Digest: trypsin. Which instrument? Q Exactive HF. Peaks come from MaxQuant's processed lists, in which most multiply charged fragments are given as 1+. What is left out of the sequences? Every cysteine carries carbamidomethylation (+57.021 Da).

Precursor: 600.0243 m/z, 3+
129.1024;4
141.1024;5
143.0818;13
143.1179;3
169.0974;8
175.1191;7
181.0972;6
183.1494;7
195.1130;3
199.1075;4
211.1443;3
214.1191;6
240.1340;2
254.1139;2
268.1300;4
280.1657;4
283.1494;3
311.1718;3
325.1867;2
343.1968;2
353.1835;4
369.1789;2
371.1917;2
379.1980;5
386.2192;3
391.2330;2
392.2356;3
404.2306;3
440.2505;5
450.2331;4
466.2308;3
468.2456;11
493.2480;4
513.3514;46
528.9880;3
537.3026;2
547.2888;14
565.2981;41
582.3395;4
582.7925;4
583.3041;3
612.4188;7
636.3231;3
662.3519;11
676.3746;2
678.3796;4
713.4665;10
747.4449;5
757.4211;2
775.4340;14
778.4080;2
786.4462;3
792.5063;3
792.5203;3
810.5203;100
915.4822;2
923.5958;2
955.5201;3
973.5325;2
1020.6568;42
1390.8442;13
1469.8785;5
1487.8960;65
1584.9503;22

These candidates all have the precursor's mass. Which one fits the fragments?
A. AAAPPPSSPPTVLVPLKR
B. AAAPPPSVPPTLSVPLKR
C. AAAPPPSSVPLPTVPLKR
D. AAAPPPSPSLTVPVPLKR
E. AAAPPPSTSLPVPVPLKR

Choice C (AAAPPPSSVPLPTVPLKR).

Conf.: 99%
Assignments: 810.5203 -> y7; 1487.8960 -> y14; 513.3514 -> y4; 1020.6568 -> y9; 565.2981 -> int(PPPSSV); 1584.9503 -> y15; 143.0818 -> b2; 1390.8442 -> y13; 468.2456 -> int(PPSSV); 713.4665 -> y6; 169.0974 -> int(AP); 175.1191 -> y1; 612.4188 -> y5; 183.1494 -> int(PL-CO); 214.1191 -> b3; 181.0972 -> int(PT-H2O); 141.1024 -> int(AP-CO); 379.1980 -> int(PPPS); 1469.8785 -> y14-H2O; 199.1075 -> int(PT); 528.9880 -> y15^3+; 211.1443 -> int(PL); 195.1130 -> int(PP); 466.2308 -> int(PPPSS); 311.1718 -> b4; 792.5063 -> y7-H2O; 371.1917 -> int(PSSV); 778.4080 -> b9; 923.5958 -> y8; 240.1340 -> int(AAP); 369.1789 -> int(PPSS)